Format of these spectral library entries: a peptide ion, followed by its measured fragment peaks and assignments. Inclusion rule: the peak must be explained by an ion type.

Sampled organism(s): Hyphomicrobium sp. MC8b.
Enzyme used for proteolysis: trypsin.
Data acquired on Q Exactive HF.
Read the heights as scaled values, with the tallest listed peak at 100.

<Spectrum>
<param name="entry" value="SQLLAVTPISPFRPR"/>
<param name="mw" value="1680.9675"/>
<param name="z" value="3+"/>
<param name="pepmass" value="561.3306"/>
<msms>
  <Peak mass="120.081" rel="3" assignment="F immonium"/>
  <Peak mass="143.118" rel="12" assignment="int(AV-CO)"/>
  <Peak mass="157.134" rel="10" assignment="int(LA-CO)"/>
  <Peak mass="171.113" rel="17" assignment="int(AV)"/>
  <Peak mass="173.128" rel="15" assignment="int(VT-CO)"/>
  <Peak mass="175.119" rel="10" assignment="y1"/>
  <Peak mass="183.149" rel="18" assignment="int(PI-CO)"/>
  <Peak mass="185.129" rel="19" assignment="int(LA)"/>
  <Peak mass="188.103" rel="3" assignment="a2"/>
  <Peak mass="198.088" rel="4" assignment="b2-H2O"/>
  <Peak mass="199.071" rel="11" assignment="b2-NH3"/>
  <Peak mass="199.180" rel="17" assignment="int(LL-CO)"/>
  <Peak mass="201.123" rel="14" assignment="int(VT)"/>
  <Peak mass="211.145" rel="7" assignment="int(PI)"/>
  <Peak mass="216.098" rel="100" assignment="b2"/>
  <Peak mass="227.176" rel="24" assignment="int(LL)"/>
  <Peak mass="272.168" rel="11" assignment="y2"/>
  <Peak mass="280.164" rel="3" assignment="int(VTP-H2O)"/>
  <Peak mass="284.197" rel="8" assignment="int(LAV)"/>
  <Peak mass="298.177" rel="6" assignment="int(VTP)"/>
  <Peak mass="298.213" rel="16" assignment="int(LLA)"/>
  <Peak mass="329.181" rel="22" assignment="b3"/>
  <Peak mass="380.218" rel="10" assignment="y6^2"/>
  <Peak mass="442.265" rel="3" assignment="b4"/>
  <Peak mass="476.775" rel="8" assignment="y8-NH3^2"/>
  <Peak mass="485.287" rel="45" assignment="y8^2"/>
  <Peak mass="535.808" rel="19" assignment="y9^2"/>
  <Peak mass="585.343" rel="10" assignment="y10^2"/>
  <Peak mass="612.349" rel="2" assignment="y11-NH3^2"/>
  <Peak mass="620.860" rel="21" assignment="y11^2"/>
  <Peak mass="655.371" rel="12" assignment="y5-NH3"/>
  <Peak mass="672.400" rel="13" assignment="y5"/>
  <Peak mass="677.401" rel="14" assignment="y12^2"/>
  <Peak mass="733.943" rel="9" assignment="y13^2"/>
  <Peak mass="734.451" rel="9" assignment="y13^2 iso1"/>
  <Peak mass="742.398" rel="17" assignment="y6-NH3"/>
  <Peak mass="759.427" rel="15" assignment="y6"/>
  <Peak mass="855.490" rel="3" assignment="y7-NH3"/>
  <Peak mass="872.509" rel="3" assignment="y7"/>
  <Peak mass="952.536" rel="27" assignment="y8-NH3"/>
  <Peak mass="969.565" rel="31" assignment="y8"/>
  <Peak mass="1053.585" rel="7" assignment="y9-NH3"/>
  <Peak mass="1070.611" rel="7" assignment="y9"/>
</msms>
</Spectrum>
Estimated probability: 0.99

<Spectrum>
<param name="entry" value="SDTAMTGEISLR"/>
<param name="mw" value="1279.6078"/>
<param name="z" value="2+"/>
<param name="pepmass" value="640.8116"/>
<msms>
  <Peak mass="104.053" rel="25" assignment="M immonium"/>
  <Peak mass="112.087" rel="4" assignment="R-NH3 immonium"/>
  <Peak mass="145.098" rel="22" assignment="int(TA-CO)"/>
  <Peak mass="155.081" rel="5" assignment="int(TA-H2O)"/>
  <Peak mass="158.092" rel="13" assignment="y1-NH3"/>
  <Peak mass="173.092" rel="19" assignment="int(TA)"/>
  <Peak mass="175.072" rel="25" assignment="a2"/>
  <Peak mass="175.119" rel="54" assignment="y1"/>
  <Peak mass="199.070" rel="7" assignment="int(DT-H2O)"/>
  <Peak mass="201.123" rel="16" assignment="int(IS)"/>
  <Peak mass="203.066" rel="44" assignment="b2"/>
  <Peak mass="217.081" rel="4" assignment="int(DT)"/>
  <Peak mass="233.095" rel="6" assignment="int(MT)"/>
  <Peak mass="270.107" rel="7" assignment="int(DTA-H2O)"/>
  <Peak mass="271.175" rel="6" assignment="y2-NH3"/>
  <Peak mass="286.102" rel="85" assignment="b3-H2O"/>
  <Peak mass="288.116" rel="7" assignment="int(DTA)"/>
  <Peak mass="304.113" rel="32" assignment="b3"/>
  <Peak mass="357.140" rel="36" assignment="b4-H2O"/>
  <Peak mass="358.208" rel="7" assignment="y3-NH3"/>
  <Peak mass="375.149" rel="6" assignment="b4"/>
  <Peak mass="375.233" rel="18" assignment="y3"/>
  <Peak mass="488.317" rel="32" assignment="y4"/>
  <Peak mass="617.364" rel="6" assignment="y5"/>
  <Peak mass="674.381" rel="63" assignment="y6"/>
  <Peak mass="757.417" rel="7" assignment="y7-H2O"/>
  <Peak mass="775.430" rel="100" assignment="y7"/>
  <Peak mass="888.460" rel="15" assignment="y8-H2O"/>
  <Peak mass="906.470" rel="99" assignment="y8"/>
  <Peak mass="977.507" rel="44" assignment="y9"/>
  <Peak mass="1078.560" rel="8" assignment="y10"/>
</msms>
</Spectrum>
Estimated probability: 0.99

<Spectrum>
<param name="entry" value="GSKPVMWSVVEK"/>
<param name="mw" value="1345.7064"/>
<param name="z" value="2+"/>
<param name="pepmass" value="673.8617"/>
<msms>
  <Peak mass="102.055" rel="2" assignment="E immonium"/>
  <Peak mass="129.102" rel="100" assignment="y1-H2O"/>
  <Peak mass="130.086" rel="6" assignment="y1-NH3"/>
  <Peak mass="147.113" rel="10" assignment="y1"/>
  <Peak mass="159.092" rel="1" assignment="W immonium"/>
  <Peak mass="255.146" rel="7" assignment="b3-H2O"/>
  <Peak mass="258.144" rel="8" assignment="y2-H2O"/>
  <Peak mass="276.155" rel="5" assignment="y2"/>
  <Peak mass="328.169" rel="9" assignment="int(PVM)"/>
  <Peak mass="375.224" rel="6" assignment="y3"/>
  <Peak mass="387.148" rel="2" assignment="int(MWS-H2O)"/>
  <Peak mass="405.155" rel="1" assignment="int(MWS)"/>
  <Peak mass="474.295" rel="1" assignment="y4"/>
  <Peak mass="561.322" rel="5" assignment="y5"/>
  <Peak mass="601.280" rel="4" assignment="int(PVMWS)"/>
  <Peak mass="700.347" rel="1" assignment="int(PVMWSV)"/>
  <Peak mass="747.402" rel="6" assignment="y6"/>
  <Peak mass="878.438" rel="7" assignment="y7"/>
  <Peak mass="977.514" rel="2" assignment="y8"/>
  <Peak mass="1074.560" rel="11" assignment="y9"/>
</msms>
</Spectrum>
Estimated probability: 0.99

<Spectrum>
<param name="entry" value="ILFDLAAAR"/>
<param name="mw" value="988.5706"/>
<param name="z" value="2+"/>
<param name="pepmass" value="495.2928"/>
<msms>
  <Peak mass="86.097" rel="100" assignment="L/I immonium"/>
  <Peak mass="112.087" rel="3" assignment="R-NH3 immonium"/>
  <Peak mass="120.081" rel="23" assignment="F immonium"/>
  <Peak mass="157.134" rel="2" assignment="int(LA-CO)"/>
  <Peak mass="158.092" rel="5" assignment="y1-NH3"/>
  <Peak mass="175.119" rel="16" assignment="y1"/>
  <Peak mass="185.129" rel="2" assignment="int(LA)"/>
  <Peak mass="199.180" rel="34" assignment="a2"/>
  <Peak mass="227.175" rel="10" assignment="b2"/>
  <Peak mass="235.108" rel="2" assignment="int(FD-CO)"/>
  <Peak mass="246.157" rel="2" assignment="y2"/>
  <Peak mass="263.102" rel="4" assignment="int(FD)"/>
  <Peak mass="317.193" rel="3" assignment="y3"/>
  <Peak mass="376.187" rel="6" assignment="int(LFD)"/>
  <Peak mass="388.230" rel="9" assignment="y4"/>
  <Peak mass="447.226" rel="2" assignment="int(FDLA)"/>
  <Peak mass="501.314" rel="25" assignment="y5"/>
  <Peak mass="616.341" rel="12" assignment="y6"/>
  <Peak mass="763.410" rel="23" assignment="y7"/>
  <Peak mass="876.493" rel="5" assignment="y8"/>
</msms>
</Spectrum>
Estimated probability: 0.99

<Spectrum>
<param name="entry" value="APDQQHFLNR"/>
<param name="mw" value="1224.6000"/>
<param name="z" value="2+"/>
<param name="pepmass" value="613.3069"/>
<msms>
  <Peak mass="110.071" rel="29" assignment="H immonium"/>
  <Peak mass="120.081" rel="29" assignment="F immonium"/>
  <Peak mass="141.102" rel="32" assignment="a2"/>
  <Peak mass="175.119" rel="81" assignment="y1"/>
  <Peak mass="213.088" rel="20" assignment="int(PD)"/>
  <Peak mass="289.163" rel="19" assignment="y2"/>
  <Peak mass="341.145" rel="31" assignment="int(PDQ)"/>
  <Peak mass="402.245" rel="25" assignment="y3"/>
  <Peak mass="549.314" rel="75" assignment="y4"/>
  <Peak mass="686.370" rel="100" assignment="y5"/>
  <Peak mass="814.427" rel="26" assignment="y6"/>
  <Peak mass="942.480" rel="26" assignment="y7"/>
</msms>
</Spectrum>
Estimated probability: 0.99

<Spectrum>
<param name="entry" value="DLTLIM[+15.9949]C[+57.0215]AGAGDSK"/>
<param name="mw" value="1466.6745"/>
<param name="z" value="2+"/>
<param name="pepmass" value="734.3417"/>
<msms>
  <Peak mass="129.102" rel="84" assignment="y1-H2O"/>
  <Peak mass="130.086" rel="11" assignment="y1-NH3"/>
  <Peak mass="147.112" rel="29" assignment="y1"/>
  <Peak mass="187.143" rel="30" assignment="int(LT-CO)"/>
  <Peak mass="201.123" rel="98" assignment="a2"/>
  <Peak mass="215.138" rel="16" assignment="int(LT)"/>
  <Peak mass="229.118" rel="59" assignment="b2"/>
  <Peak mass="234.144" rel="34" assignment="y2"/>
  <Peak mass="312.155" rel="100" assignment="b3-H2O"/>
  <Peak mass="330.166" rel="58" assignment="b3"/>
  <Peak mass="406.195" rel="14" assignment="y4"/>
  <Peak mass="425.240" rel="31" assignment="b4-H2O"/>
  <Peak mass="456.682" rel="9" assignment="y9^2"/>
  <Peak mass="534.248" rel="38" assignment="y6"/>
  <Peak mass="605.287" rel="30" assignment="y7"/>
  <Peak mass="765.318" rel="37" assignment="y8"/>
  <Peak mass="848.356" rel="54" assignment="y9-CH4SO"/>
  <Peak mass="912.350" rel="39" assignment="y9"/>
  <Peak mass="961.440" rel="37" assignment="y10-CH4SO"/>
  <Peak mass="1025.437" rel="9" assignment="y10"/>
</msms>
</Spectrum>
Estimated probability: 0.99